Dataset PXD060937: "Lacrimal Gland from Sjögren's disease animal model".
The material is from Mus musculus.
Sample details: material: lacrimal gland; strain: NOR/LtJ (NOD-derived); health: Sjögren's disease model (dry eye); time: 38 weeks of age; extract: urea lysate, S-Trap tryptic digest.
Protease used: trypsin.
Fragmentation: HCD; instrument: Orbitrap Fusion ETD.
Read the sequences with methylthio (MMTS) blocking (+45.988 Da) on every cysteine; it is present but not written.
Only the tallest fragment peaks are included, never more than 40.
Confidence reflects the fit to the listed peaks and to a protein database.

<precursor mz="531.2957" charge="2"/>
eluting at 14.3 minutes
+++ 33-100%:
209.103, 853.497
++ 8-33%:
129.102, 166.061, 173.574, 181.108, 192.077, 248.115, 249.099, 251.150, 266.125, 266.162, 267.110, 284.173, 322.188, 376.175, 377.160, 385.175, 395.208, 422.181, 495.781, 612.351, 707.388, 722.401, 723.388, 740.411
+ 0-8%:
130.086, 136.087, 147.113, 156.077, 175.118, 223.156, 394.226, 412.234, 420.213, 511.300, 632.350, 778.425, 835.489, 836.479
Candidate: AHIQTVQHK 99%
Mods: none; Elemental formula: C46H76N16O13; Mass error: -0.9 ppm; Intensity explained: 67%; Bond coverage: 8 of 8; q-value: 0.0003; Measured neutral mass: 1060.577 Da
Annotated peaks: 147.113 (y1) | 284.173 (y2) | 412.234 (y3) | 511.300 (y4) | 612.351 (y5) | 740.411 (y6) | 853.497 (y7) | 495.781 (y8++) | 209.103 (b2) | 322.188 (b3) | 778.425 (b7) | 129.102 (y1-H2O) | 130.086 (y1-NH3) | 266.162 (y2-H2O) | 395.208 (y3-NH3) | 722.401 (y6-H2O) | 723.388 (y6-NH3) | 835.489 (y7-H2O) | 836.479 (y7-NH3) | 632.350 (b6-H2O) | 181.108 (a2) | 223.156 (internal-HI-CO) | 251.150 (internal-HI) | 266.125 (internal-QH)